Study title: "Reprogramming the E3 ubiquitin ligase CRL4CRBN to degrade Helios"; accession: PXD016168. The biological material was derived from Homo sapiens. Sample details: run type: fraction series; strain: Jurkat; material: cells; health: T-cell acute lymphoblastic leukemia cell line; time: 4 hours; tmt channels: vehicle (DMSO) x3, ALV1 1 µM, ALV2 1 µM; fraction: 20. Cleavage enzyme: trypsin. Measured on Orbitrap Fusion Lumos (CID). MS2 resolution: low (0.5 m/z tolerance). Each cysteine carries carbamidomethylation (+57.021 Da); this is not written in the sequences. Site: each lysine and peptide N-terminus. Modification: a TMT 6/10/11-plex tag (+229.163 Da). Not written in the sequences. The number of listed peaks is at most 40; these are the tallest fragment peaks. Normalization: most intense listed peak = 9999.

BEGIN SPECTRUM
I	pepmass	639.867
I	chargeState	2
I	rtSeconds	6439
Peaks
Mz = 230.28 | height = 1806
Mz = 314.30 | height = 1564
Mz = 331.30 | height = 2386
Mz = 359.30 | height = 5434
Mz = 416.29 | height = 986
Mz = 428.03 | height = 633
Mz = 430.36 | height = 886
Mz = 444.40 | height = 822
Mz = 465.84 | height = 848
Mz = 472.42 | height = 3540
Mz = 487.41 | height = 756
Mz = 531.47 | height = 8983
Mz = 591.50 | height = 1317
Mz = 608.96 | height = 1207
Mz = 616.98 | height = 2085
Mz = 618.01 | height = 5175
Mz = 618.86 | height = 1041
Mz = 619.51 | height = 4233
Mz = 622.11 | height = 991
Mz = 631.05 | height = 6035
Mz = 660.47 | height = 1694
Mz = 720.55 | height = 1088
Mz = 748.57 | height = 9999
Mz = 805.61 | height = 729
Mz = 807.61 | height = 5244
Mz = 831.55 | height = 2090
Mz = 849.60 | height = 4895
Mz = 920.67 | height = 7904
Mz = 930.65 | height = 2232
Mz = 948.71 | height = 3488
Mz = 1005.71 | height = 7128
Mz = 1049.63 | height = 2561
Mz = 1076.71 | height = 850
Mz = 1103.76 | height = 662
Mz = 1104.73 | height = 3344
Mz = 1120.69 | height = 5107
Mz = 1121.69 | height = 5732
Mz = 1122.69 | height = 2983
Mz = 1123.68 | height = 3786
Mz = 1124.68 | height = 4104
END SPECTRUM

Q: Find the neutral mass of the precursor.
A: 1277.719 Da. Working: subtract the proton mass 1.00728 from the m/z, then multiply by 2.

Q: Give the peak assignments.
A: [(331.30, "y3 +GVR"), (430.36, "y4 +V"), (531.47, "y5 +T"), (660.47, "y6 +E"), (807.61, "y7 +F"), (920.67, "y8 +L"), (359.30, "b1 +E"), (472.42, "b2 +L"), (619.51, "b3 +F"), (748.57, "b4 +E"), (849.60, "b5 +T"), (948.71, "b6 +V"), (1005.71, "b7 +G"), (1104.73, "b8 +V"), (314.30, "y3-NH3"), (831.55, "b5-H2O"), (930.65, "b6-H2O"), (444.40, "a2"), (591.50, "a3"), (720.55, "a4"), (1076.71, "a8"), (631.05, "parent-H2O++")]

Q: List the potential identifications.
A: ELFETVGVR 0.99

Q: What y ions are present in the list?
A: y3, y4, y5, y6, y7 and y8.

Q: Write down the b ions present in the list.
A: b1, b2, b3, b4, b5, b6, b7 and b8.

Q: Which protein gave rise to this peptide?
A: Sacsin (SACS, Q9NZJ4), residues 2384 to 2392.